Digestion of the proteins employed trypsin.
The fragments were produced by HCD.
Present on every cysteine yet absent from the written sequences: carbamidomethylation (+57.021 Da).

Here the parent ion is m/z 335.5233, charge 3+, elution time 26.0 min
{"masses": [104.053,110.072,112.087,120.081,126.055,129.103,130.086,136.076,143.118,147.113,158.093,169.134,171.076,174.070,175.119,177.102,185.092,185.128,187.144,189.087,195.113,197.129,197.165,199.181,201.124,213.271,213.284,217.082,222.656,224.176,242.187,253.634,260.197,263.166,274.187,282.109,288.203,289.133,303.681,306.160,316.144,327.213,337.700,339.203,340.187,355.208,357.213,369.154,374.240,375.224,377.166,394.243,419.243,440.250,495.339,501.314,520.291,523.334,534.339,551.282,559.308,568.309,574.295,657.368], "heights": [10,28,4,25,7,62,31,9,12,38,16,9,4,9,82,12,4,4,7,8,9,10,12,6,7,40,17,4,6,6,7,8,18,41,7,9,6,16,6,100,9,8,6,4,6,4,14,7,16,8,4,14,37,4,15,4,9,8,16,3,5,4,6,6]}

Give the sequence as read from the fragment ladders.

Precursor neutral mass is 1003.548 Da (m/z 335.5233, charge state 3+).

y series read C-terminus first; origin at water plus a proton (19.018):
y1 175.119: +156.101 = R
y2 306.160: +131.041 = M
y3 419.243: +113.083 = L/I
y4 520.291: +101.048 = T
Step from the last y ion to MH+: 484.26 = a stretch of undetermined residues

The b-ion series, read from the N-terminus, with a start of 1.007 (one proton):
b2 242.187: +241.180 = a gap that may be K + L/I (this step gives no order)
b3 357.213: +115.026 = D

The complement of y 520.291 lies 128.06 from b 357.213: Q

Putting the steps together: {241.180}DQTLMR. This is not a full sequence. Leu and Ile weigh the same, so both are written L.

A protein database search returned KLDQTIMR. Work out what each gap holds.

The gap of 241.180 is KL, calculated 241.179.
The whole peptide comes to 1003.548 Da, against 1003.548 measured.

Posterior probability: 99%
Annotation:
  306.160 y2
  175.119 y1
  419.243 y3
  289.133 y2-17
  158.093 y1-17
  357.213 b3
  104.053 imm M
  520.291 y4
  242.187 b2
  224.176 b2-18
  340.187 b3-17
  112.087 imm R-17
  568.309 b5-18
  339.203 b3-18